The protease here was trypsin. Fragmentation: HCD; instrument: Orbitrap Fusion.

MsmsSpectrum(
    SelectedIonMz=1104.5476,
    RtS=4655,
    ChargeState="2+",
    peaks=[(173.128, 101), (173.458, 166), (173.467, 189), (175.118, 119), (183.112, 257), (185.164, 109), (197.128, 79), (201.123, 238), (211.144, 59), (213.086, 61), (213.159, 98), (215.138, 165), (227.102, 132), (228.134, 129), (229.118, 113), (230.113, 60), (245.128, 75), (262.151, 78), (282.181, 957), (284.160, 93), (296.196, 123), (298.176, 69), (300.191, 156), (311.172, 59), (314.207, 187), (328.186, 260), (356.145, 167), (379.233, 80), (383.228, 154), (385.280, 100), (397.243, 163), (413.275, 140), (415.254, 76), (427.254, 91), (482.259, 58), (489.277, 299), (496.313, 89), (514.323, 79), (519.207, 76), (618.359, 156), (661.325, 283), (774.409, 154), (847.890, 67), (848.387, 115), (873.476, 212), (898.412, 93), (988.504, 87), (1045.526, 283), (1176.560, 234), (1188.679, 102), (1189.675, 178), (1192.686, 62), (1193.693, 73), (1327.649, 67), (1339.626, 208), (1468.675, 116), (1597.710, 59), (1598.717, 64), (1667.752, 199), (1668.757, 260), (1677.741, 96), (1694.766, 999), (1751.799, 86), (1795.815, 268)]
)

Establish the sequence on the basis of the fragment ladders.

The 2+ precursor at m/z 1104.5476 corresponds to a neutral mass of 2207.081 Da.

Stepping through the y ions from the C-terminus, beginning from water plus a proton (19.018):
y1 175.118: +156.100 = R
y2 262.151: +87.033 = S
y4 489.277: +227.126 = a gap (could be A + R, or L/I + N, or Q + V, in either order)
y6 661.325: +172.048 = a gap (could be D + G, in either order)
y7 774.409: +113.084 = L/I
y8 873.476: +99.067 = V
y9 988.504: +115.028 = D
y10 1045.526: +57.022 = G
y11 1176.560: +131.034 = M
y12 1339.626: +163.066 = Y
y13 1468.675: +129.049 = E
y14 1597.710: +129.035 = E
y15 1694.766: +97.056 = P
y16 1795.815: +101.049 = T
What remains between the final y ion and the whole peptide (MH+)? 412.27 = a gap, left open

The b series is read from the N-terminus and starts from a proton (1.007):
b2 201.123: +200.116 = a gap (could be L/I + S, or T + V, in either order)
b3 300.191: +99.068 = V
b4 413.275: +113.084 = L/I
b5 514.323: +101.048 = T

What the steps support is [200.116]VLTPEEYMGDVL[172.048][227.126]SR; they leave the rest open. L = Leu or Ile.

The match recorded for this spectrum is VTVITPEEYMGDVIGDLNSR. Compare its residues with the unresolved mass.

VT weighs 200.116, for the gap of 200.116.
GD weighs 172.048, for the gap of 172.048.
LN weighs 227.127, for the gap of 227.126.
Whole peptide: calculated 2207.078 Da, measured 2207.081.

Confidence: high
Explained peaks: 173.128 (a2); 175.118 (y1); 183.112 (b2-H2O); 185.164 (internal VI-CO); 197.128 (internal IT-H2O); 201.123 (b2); 213.159 (internal VI); 215.138 (internal IT); 227.102 (internal PE); 228.134 (internal LN); 229.118 (internal DL); 262.151 (y2); 282.181 (b3-H2O); 296.196 (internal TVI-H2O); 300.191 (b3); 314.207 (internal TVI); 328.186 (internal DVI); 356.145 (internal PEE); 385.280 (a4); 413.275 (b4); 415.254 (internal TVIT); 489.277 (y4); 496.313 (b5-H2O); 514.323 (b5); 519.207 (internal PEEY); 661.325 (y6); 774.409 (y7); 847.890 (y15 2+); 848.387 (y15 2+ iso1); 873.476 (y8); 898.412 (y16 2+); 988.504 (y9); 1045.526 (y10); 1176.560 (y11); 1339.626 (y12); 1468.675 (y13); 1597.710 (y14); 1598.717 (y14 iso1); 1677.741 (y15-NH3); 1694.766 (y15); 1795.815 (y16)